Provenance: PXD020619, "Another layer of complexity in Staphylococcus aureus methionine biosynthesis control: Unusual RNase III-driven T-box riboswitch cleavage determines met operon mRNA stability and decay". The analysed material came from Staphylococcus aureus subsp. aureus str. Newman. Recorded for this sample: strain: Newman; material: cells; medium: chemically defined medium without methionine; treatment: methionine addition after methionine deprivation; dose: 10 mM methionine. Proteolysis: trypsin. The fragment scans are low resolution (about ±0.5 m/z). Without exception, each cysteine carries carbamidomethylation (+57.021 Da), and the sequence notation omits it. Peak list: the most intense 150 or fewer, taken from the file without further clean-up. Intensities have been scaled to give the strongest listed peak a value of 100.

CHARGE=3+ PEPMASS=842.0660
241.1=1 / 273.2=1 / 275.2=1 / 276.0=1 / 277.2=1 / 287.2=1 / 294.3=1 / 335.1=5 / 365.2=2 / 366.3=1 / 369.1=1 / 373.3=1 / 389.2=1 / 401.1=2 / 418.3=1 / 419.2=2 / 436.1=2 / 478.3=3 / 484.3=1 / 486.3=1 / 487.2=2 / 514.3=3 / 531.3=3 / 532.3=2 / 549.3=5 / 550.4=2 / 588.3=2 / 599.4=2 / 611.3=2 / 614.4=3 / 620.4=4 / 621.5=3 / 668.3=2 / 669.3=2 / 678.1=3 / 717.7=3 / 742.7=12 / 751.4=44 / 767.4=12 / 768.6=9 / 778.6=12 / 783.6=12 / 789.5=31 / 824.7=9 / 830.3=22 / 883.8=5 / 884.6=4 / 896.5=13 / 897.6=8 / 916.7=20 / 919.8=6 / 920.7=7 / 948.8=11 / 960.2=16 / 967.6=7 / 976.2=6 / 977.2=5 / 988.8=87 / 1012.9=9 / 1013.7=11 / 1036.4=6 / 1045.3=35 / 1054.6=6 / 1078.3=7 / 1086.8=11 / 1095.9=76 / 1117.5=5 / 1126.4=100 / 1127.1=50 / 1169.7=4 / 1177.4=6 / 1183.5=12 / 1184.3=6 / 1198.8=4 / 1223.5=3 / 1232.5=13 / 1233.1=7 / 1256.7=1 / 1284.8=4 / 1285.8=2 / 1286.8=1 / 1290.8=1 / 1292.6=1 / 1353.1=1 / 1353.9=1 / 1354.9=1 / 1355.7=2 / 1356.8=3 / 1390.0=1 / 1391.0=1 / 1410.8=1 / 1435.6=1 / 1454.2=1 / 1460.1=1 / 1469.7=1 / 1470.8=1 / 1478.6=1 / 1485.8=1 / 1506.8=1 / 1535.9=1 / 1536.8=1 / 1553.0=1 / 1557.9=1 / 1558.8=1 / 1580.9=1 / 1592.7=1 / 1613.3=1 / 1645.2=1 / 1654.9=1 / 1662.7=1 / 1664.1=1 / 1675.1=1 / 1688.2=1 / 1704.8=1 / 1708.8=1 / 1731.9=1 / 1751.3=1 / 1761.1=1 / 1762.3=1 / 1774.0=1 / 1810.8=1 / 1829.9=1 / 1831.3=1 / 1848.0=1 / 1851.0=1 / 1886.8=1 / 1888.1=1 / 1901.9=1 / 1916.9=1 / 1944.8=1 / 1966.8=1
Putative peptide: NGYTLGSPITMVVTNDDFTHWR, probability 90%
PTMs: none
Calculated monoisotopic mass: 2523.1853 Da
Matched intensity: 34%
Cleavages seen: 8 of 21
Protein match: Chorismate synthase (aroC, A6QH17)
Position in protein: 64-85
Species: Staphylococcus aureus
Observed mass: 2523.176 Da
Order taken from the database: N1-G2, P8-F18, H20-R22
Fragment annotation: 335.1 -> b3 | 531.3 -> b5-H2O | 549.3 -> b5 | 550.4 -> b5 iso1 | 588.3 -> b6-H2O | 599.4 -> y4 | 916.7 -> y15++ | 960.2 -> y16++ | 988.8 -> y17++ | 1013.7 -> b19++ | 1045.3 -> y18++ | 1086.8 -> y19-H2O++ | 1095.9 -> y19++ | 1117.5 -> b11-H2O | 1177.4 -> y20++